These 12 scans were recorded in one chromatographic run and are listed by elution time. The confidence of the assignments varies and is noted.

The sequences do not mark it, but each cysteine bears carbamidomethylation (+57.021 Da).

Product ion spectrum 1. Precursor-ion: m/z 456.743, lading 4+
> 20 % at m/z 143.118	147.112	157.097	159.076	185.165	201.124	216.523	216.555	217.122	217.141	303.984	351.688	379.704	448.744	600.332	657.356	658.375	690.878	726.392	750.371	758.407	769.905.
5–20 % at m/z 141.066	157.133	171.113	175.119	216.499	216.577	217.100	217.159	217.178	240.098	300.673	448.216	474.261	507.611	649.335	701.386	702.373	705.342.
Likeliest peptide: VADSATEVQHKPTEALK (90%)
Peak annotations:
ion	m/z
y12^2	690.878
a2	143.118
y1	147.112
y13^2	726.392
y6	658.375
y14^2	769.905
b2	171.113

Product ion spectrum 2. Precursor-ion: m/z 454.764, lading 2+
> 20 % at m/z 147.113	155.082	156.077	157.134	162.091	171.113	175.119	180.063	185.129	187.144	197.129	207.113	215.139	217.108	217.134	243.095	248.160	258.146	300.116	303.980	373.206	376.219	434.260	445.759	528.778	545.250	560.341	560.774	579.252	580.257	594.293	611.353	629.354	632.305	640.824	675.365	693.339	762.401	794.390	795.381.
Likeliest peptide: HTALLPEK (35%)
Peak annotations:
ion	m/z
b7	762.401
y1	147.113
y3	373.206
precursor-H2O^2	445.759
y2-H2O	258.146

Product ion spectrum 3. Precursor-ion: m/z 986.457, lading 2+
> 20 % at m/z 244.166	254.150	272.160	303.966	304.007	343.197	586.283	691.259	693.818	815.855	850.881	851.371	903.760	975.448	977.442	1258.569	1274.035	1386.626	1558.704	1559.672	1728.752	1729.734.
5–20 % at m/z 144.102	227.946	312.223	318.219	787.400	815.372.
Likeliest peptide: ATVAAGDQPADAEMRDEPK (90%)
Peak annotations:
ion	m/z
y11	1258.569
b17	1728.752
y2	244.166
y8	975.448
y16^2	850.881
b3-H2O	254.150
b4	343.197
y12	1386.626
b7	586.283
precursor-H2O^2	977.442
b3	272.160
y12^2	693.818
y15^2	815.372

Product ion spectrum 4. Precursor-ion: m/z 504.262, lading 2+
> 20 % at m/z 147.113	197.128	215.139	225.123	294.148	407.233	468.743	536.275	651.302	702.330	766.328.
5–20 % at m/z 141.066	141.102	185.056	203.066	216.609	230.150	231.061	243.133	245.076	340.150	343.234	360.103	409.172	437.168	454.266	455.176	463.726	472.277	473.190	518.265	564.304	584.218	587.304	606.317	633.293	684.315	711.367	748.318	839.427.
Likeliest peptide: APQFSVSGSK (90%)
Peak annotations:
ion	m/z
y9^2	468.743
y1	147.113
y7	711.367
y8	839.427
y6	564.304
a2	141.102

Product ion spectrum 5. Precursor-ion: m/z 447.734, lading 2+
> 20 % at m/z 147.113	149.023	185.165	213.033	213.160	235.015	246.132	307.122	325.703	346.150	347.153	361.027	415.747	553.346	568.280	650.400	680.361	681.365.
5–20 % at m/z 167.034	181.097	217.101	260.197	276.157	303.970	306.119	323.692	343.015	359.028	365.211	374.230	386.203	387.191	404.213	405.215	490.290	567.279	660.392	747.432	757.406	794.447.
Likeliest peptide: M[Oxidation]SGLTELK (90%)
Peak annotations:
ion	m/z
y1	147.113
y2	260.197
y4	490.290
y7	747.432
y6	660.392
y7-H2O^2	365.211

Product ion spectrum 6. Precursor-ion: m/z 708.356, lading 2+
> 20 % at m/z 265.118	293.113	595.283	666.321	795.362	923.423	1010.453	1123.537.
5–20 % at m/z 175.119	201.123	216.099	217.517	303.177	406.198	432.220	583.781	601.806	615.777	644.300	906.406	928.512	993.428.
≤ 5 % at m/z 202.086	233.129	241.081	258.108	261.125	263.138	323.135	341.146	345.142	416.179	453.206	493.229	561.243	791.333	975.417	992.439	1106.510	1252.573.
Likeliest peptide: ETQEPSDAIAQVK (60%)
Peak annotations:
ion	m/z
y9	928.512
b12-NH3	1252.573
b3-H2O	341.146
Looks chimeric with: YEISQEAYEQR (2+), giving y1 175.119, b2 293.113, y2 303.177, b3 406.198, y3 432.220, b4 493.229, y4 595.283, y5 666.321, y6 795.362, y7 923.423, y8 1010.453, y9 1123.537

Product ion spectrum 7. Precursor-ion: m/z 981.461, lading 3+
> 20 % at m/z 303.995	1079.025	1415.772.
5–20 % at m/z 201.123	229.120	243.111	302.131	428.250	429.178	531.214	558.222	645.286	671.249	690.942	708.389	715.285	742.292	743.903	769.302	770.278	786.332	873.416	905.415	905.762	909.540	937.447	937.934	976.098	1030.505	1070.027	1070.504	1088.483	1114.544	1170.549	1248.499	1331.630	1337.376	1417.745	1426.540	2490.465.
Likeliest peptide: VEEDNQAPGEEEEAPSNAHPLASLPSPK (90%)
Peak annotations:
ion	m/z
y21^2	1079.025
y14	1415.772
y22^2	1114.544
y9	909.540
y14^2	708.389
b7	786.332
y21-H2O^2	1070.027
b7-NH3	769.302
y21-NH3^2	1070.504
b2	229.120
y4	428.250
internal-PGEEEE	671.249
y15^2	743.903
b6	715.285
internal-NQ	243.111
y20^2	1030.505
a2	201.123

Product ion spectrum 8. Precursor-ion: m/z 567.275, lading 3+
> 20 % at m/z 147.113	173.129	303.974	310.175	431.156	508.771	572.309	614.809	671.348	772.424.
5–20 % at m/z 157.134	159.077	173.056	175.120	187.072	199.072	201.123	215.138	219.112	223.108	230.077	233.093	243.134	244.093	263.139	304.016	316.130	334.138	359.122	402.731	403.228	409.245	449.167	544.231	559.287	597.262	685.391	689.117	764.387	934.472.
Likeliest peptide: DGGELPDPDRMVVSGR (90%)
Peak annotations:
ion	m/z
y11^2	614.809
y9^2	508.771
y12^2	671.348
b3	230.077
b4	359.122
b2	173.056
y7^2	402.731
y1	175.120
y14^2	764.387
internal-GGE	244.093

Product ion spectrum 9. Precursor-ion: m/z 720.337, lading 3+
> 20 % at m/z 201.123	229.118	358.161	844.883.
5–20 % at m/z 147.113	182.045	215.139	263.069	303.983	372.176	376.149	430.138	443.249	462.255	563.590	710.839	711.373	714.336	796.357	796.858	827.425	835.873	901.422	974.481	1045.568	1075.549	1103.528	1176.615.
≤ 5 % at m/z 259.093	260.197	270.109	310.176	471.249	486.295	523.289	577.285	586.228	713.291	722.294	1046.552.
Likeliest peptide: VEELPGDCGVEFIHDESVK (99%)
Peak annotations:
ion	m/z
y15^2	844.883
b3	358.161
b2	229.118
a2	201.123
y16^2	901.422
y6	714.336
y1	147.113
y9	1103.528
y7	827.425
y14^2 isotope	796.858
y4	462.255
y15-H2O^2	835.873
internal-PGDC	430.138
y14^2	796.357
internal-EEL	372.176
a4	443.249
internal-EE	259.093
internal-PGD	270.109
b4	471.249
internal-PGDCGV	586.228
y5	577.285

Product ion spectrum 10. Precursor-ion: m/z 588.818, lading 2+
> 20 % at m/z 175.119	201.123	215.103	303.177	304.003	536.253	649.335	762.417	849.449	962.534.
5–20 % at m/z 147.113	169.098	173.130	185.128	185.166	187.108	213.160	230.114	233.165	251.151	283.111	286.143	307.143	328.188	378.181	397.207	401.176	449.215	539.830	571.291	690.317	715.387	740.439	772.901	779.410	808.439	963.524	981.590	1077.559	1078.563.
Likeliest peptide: VDISILSAACK (99%)
Peak annotations:
ion	m/z
y8	849.449
y6	649.335
internal-IS	201.123
y5	536.253
b2	215.103
y7	762.417
y9	962.534
internal-SAA	230.114
a2	187.108
b4-H2O	397.207
y1	147.113
y2	307.143
y10 isotope	1078.563
y3	378.181
y10	1077.559
y4	449.215
b3	328.188
internal-IS-CO	173.130

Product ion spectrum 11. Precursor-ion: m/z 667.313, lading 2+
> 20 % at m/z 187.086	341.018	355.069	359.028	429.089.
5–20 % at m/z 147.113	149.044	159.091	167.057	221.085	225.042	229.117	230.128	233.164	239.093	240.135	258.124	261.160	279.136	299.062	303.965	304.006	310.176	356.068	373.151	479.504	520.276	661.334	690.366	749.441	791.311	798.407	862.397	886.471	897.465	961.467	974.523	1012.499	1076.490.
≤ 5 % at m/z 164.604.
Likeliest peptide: AWDVLM[Oxidation]EYYK (99%)
Peak annotations:
ion	m/z
y8	1076.490
b2	258.124
a2	230.128
y8-CH4SO	1012.499
y6	862.397
y1	147.113
b3	373.151
imm W	159.091
y6-CH4SO	798.407
y7-CH4SO	897.465
y7	961.467
y2	310.176

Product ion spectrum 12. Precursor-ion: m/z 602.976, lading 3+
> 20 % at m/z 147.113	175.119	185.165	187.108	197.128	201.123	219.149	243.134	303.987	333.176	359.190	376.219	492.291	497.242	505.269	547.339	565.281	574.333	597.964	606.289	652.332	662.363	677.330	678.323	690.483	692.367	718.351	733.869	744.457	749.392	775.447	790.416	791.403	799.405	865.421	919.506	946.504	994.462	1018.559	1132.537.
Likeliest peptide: LPMDEEAFVIDFKPR (90%)
Peak annotations:
ion	m/z
y6	775.447
y5	662.363
y14^3	565.281
y4	547.339
y1	175.119
Looks chimeric with: VAHALAEGLGVIACIGEK (3+), giving y1 147.113, y3 333.176, b5 492.291, y5 606.289, y6 677.330, b8 749.392, y7 790.416, y9 946.504

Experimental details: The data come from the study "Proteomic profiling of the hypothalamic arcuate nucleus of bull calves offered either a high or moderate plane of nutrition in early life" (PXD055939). The sample was prepared from Bos taurus. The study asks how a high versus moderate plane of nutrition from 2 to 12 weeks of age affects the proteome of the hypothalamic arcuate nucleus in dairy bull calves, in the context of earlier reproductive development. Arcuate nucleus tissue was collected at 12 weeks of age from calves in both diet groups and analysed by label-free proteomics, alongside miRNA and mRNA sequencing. Sample details: material: hypothalamic arcuate nucleus. The digest was prepared with trypsin. Spectra were recorded on Q Exactive HF using HCD fragmentation.